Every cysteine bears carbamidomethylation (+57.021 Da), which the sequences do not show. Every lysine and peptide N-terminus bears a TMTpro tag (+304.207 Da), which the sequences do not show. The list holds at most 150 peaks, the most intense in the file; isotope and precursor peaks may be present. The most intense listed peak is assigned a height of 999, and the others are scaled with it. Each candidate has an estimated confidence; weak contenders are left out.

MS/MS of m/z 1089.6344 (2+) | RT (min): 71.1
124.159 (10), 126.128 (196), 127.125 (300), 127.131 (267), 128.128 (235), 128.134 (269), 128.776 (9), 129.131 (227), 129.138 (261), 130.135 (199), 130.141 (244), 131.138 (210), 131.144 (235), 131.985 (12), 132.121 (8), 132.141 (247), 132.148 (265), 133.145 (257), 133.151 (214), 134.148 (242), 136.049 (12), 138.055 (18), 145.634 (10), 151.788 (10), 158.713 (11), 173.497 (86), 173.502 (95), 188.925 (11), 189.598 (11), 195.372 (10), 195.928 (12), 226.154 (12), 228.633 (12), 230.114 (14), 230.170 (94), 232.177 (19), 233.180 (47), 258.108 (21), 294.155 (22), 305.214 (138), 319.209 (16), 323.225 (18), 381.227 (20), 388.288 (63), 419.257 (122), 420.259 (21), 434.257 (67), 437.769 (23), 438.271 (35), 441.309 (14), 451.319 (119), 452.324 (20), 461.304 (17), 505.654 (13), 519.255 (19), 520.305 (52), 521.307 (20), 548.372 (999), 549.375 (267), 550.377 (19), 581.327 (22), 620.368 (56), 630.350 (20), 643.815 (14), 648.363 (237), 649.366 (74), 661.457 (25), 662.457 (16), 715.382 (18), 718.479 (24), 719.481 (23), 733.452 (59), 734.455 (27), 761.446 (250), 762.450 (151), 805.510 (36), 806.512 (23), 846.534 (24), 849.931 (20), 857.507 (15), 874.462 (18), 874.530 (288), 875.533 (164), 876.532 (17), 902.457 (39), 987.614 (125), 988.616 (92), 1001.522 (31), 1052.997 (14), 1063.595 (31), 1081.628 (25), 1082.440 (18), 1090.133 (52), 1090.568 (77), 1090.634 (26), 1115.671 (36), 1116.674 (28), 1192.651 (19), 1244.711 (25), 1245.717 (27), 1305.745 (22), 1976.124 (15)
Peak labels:
- y1 +K, 451.319
- y2 +P, 548.372
- y3 +I, 661.457
- y4 +G, 718.479
- y5 +S, 805.510
- y7 +EE, 1063.595
- b1 +N, 419.257
- b2 +T, 520.305
- b3 +Q, 648.363
- b4 +I, 761.446
- b5 +I, 874.530
- b6 +I, 987.614
- b7 +Q, 1115.671
- b8 +E, 1244.711
- b3-18, 630.350
- b5-17, 857.507
- a3, 620.368
- a4, 733.452
- a5, 846.534
- internal-TQ, 230.114
- internal-QE, 258.108
- cleaved tag, 305.214
- tag reporter, 126.128
- tag reporter, 127.125
- tag reporter, 127.131
- tag reporter, 128.128
- tag reporter, 128.134
- tag reporter, 129.131
- tag reporter, 129.138
- tag reporter, 130.135
- tag reporter, 130.141
- tag reporter, 131.138
- tag reporter, 131.144
- tag reporter, 132.141
- tag reporter, 132.148
- tag reporter, 133.145
- tag reporter, 133.151
- tag reporter, 134.148
- b1+i, 420.259
- y1+i, 452.324
- b2+i, 521.307
- y2+i, 549.375
- y2+2i, 550.377
- b3+i, 649.366
- y3+i, 662.457
- a4+i, 734.455
- b4+i, 762.450
- y5+i, 806.512
- b5+i, 875.533
- b5+2i, 876.532
- b6+i, 988.616
- b7+i, 1116.674
- b8+i, 1245.717
Peptide call: NTQIIIQEESGIPK
Certainty: 99%
Modifications: only the fixed ones
Precursor mass error: -0.5 ppm
Matched intensity: 85%
Bonds covered: 13 of 13
Source protein: Methylmalonyl-CoA mutase, mitochondrial (Mmut, D3ZKG1)
Taxon: Rattus norvegicus
Measured neutral mass: 2177.254 Da
Residues whose order the peaks leave open: none

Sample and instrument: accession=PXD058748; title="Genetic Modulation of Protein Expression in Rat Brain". This one is from Rattus norvegicus. enzyme=trypsin. Instrument: Orbitrap Fusion (fragmentation by HCD).